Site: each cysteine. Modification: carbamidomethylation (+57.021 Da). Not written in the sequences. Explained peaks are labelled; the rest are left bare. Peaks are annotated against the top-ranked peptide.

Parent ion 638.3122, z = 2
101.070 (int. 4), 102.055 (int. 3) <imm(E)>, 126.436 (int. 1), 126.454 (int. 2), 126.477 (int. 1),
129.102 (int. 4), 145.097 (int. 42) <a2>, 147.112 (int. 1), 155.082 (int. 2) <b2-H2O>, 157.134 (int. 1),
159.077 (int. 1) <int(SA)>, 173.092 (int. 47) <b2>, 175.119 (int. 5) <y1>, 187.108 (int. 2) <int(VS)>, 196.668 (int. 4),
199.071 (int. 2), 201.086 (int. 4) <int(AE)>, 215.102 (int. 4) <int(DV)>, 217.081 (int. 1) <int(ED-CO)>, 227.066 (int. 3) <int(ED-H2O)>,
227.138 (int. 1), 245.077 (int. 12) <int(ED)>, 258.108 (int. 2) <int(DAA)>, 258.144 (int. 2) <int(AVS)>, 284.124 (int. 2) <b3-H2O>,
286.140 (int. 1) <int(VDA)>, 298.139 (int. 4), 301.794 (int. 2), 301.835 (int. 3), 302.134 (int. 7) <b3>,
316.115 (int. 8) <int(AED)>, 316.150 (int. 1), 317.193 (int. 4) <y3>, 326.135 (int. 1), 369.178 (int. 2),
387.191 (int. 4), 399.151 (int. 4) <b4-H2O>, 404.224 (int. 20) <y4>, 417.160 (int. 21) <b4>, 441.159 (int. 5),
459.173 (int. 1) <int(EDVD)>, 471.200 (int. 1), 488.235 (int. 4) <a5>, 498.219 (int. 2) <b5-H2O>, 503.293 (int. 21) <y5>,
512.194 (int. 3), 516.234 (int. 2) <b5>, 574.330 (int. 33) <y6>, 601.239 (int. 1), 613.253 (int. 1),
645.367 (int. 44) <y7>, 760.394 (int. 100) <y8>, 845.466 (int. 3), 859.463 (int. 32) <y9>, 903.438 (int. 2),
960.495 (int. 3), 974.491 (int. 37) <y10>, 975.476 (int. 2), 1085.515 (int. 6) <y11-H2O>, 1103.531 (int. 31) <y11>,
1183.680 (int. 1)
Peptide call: TAEDVDAAVSAAR
Est. probability: 0.99
PTMs: none
Chemical formula: C51H86N16O22
Precursor mass error: -0.3 ppm
Cleavages seen: 10 of 12
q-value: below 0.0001
Protein: aldehyde dehydrogenase (NAD(+)) (SMACR_06449, A0A8S8ZH80)
Protein positions: 102-114
Species: Sordaria macrospora
Precursor neutral mass: 1274.610 Da

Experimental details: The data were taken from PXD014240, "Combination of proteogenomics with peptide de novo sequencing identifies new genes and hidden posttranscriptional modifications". This one is from Sordaria macrospora. Enzyme: trypsin.